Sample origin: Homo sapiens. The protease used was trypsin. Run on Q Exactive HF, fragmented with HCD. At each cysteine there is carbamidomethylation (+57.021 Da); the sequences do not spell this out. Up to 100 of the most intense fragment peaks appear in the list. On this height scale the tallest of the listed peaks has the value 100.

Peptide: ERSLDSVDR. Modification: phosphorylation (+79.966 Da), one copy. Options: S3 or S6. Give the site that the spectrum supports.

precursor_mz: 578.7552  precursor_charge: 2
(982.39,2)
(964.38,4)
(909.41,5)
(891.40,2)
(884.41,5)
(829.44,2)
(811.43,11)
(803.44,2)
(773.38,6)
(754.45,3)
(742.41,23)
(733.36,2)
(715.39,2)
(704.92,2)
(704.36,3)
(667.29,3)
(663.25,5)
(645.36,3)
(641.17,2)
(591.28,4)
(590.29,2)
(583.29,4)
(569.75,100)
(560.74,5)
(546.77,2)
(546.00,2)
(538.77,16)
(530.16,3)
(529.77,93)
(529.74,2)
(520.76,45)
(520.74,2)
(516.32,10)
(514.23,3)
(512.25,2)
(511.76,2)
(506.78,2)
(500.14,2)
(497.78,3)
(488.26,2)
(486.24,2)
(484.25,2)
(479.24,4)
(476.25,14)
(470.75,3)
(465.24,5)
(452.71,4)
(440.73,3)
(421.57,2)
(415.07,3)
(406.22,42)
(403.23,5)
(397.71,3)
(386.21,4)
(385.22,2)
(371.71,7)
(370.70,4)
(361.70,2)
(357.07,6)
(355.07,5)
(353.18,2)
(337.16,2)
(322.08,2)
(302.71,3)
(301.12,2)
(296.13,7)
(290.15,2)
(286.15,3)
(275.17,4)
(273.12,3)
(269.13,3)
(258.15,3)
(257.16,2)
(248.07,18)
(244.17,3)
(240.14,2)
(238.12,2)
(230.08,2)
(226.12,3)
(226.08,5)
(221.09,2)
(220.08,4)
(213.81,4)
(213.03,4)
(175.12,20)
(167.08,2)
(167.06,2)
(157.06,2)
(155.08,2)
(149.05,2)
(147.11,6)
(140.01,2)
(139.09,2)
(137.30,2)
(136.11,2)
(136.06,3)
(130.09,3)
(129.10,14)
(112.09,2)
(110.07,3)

S3 carries the modification: ERS[Phospho]LDSVDR. The assignment to S3 agrees with y4 at 476.25, y5 at 591.28 and y6 at 704.36, while the assignment to S6 does not.

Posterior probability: 99%
Explained peaks: 175.12 = y1 +R, 290.15 = y2 +D, 476.25 = y4 +SV, 591.28 = y5 +D, 704.36 = y6 +L, 514.23 = y8^2 +RS[Phospho], 286.15 = b2 +ER, 982.39 = b8, 273.12 = y2-NH3, 773.38 = y7-H3PO4, 465.24 = y8-H3PO4^2, 269.13 = b2-NH3, 583.29 = b5-H3PO4, 663.25 = b5-H2O, 884.41 = b8-H3PO4, 964.38 = b8-H2O, 529.77 = parent-H3PO4^2, 569.75 = parent-H2O^2, 112.09 = imm R-NH3